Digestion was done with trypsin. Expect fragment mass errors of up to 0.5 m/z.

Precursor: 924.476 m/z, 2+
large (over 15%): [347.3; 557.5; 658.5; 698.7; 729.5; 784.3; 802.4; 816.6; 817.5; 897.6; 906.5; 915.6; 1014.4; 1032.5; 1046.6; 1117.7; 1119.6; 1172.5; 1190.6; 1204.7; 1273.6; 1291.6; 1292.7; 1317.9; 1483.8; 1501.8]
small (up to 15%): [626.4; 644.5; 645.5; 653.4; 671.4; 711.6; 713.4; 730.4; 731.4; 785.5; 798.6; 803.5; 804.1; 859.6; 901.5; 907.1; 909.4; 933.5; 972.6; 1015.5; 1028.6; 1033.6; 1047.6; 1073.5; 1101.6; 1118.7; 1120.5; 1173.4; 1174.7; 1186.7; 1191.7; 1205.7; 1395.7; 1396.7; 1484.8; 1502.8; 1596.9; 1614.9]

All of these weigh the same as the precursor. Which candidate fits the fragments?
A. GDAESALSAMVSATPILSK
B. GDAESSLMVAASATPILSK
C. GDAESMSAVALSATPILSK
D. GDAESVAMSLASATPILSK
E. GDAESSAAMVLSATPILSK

A, peptide GDAESALSAMVSATPILSK.

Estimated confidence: confident, 99%
Peaks accounted for: {"y3": 347.3, "y5": 557.5, "b7-H2O": 626.4, "b7": 644.5, "y6": 658.5, "y7-H2O": 711.6, "b8-H2O": 713.4, "y7": 729.5, "y7 iso1": 730.4, "b8": 731.4, "b9-H2O": 784.3, "b9-H2O iso1": 785.5, "y8-H2O": 798.6, "b9": 802.4, "b9 iso1": 803.5, "y8": 816.6, "y8 iso1": 817.5, "y9-H2O": 897.6, "b10": 933.5, "y10-H2O": 1028.6, "b11": 1032.5, "b11 iso1": 1033.6, "y10": 1046.6, "y10 iso1": 1047.6, "b12-H2O": 1101.6, "y11": 1117.7, "y11 iso1": 1118.7, "b12": 1119.6, "b12 iso1": 1120.5, "b13-H2O": 1172.5, "b13-H2O iso1": 1173.4, "y12-H2O": 1186.7, "b13": 1190.6, "b13 iso1": 1191.7, "y12": 1204.7, "y12 iso1": 1205.7, "b14-H2O": 1273.6, "b14": 1291.6, "b14 iso1": 1292.7, "y13": 1317.9, "b16-H2O": 1483.8, "b16-H2O iso1": 1484.8, "b16": 1501.8, "b16 iso1": 1502.8, "b17-H2O": 1596.9, "b17": 1614.9}